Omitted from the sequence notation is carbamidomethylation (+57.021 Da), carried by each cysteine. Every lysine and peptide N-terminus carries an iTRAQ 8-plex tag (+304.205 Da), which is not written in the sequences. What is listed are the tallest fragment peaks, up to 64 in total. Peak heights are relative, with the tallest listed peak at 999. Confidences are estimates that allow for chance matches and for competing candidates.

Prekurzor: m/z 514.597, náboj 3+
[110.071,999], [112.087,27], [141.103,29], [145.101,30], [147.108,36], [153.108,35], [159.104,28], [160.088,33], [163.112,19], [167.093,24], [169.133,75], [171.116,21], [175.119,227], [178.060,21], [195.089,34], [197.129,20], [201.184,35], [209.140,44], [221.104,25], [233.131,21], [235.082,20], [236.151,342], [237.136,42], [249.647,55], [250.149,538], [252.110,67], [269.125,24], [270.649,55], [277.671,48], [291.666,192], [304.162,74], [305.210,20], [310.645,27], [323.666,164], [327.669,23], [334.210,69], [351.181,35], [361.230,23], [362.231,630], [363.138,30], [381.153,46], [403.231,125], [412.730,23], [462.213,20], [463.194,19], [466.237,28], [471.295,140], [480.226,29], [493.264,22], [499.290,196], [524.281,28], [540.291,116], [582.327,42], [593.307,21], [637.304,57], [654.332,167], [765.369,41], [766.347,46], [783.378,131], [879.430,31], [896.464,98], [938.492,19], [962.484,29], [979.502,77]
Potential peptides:
#1 GHM[Oxidation]LENHVER	0.99
Modifications: oxidation on M3
Molecular formula: C57[13C]7H104N21[15N]O20S
Monoisotopic mass: 1540.7723 Da
Explained intensity: 74%
Cleavages seen: 9 of 9
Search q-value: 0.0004
Assigned peaks: 175.119: y1, 304.162: y2, 403.231: y3, 540.291: y4, 270.649: y4^2+, 654.332: y5, 327.669: y5^2+, 783.378: y6, 896.464: y7, 362.231: b1, 499.290: b2, 250.149: b2^2+, 323.666: b3^2+, 637.304: y5-17, 765.369: y6-18, 766.347: y6-17, 879.430: y7-17, 979.502: y8-64, 582.327: b3-64, 471.295: a2, 493.264: p-64^3+, 209.140: int. HV-28, 237.136: int. HV, 252.110: int. NH, 363.138: int. ENH-18, 381.153: int. ENH, 110.071: Imm-H, 112.087: Imm-R-17, 305.210: tag ion

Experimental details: The sample analysed here came from Capra hircus. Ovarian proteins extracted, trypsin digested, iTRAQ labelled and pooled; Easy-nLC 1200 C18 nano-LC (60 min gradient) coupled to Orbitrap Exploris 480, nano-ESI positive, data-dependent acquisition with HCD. The protease here was trypsin.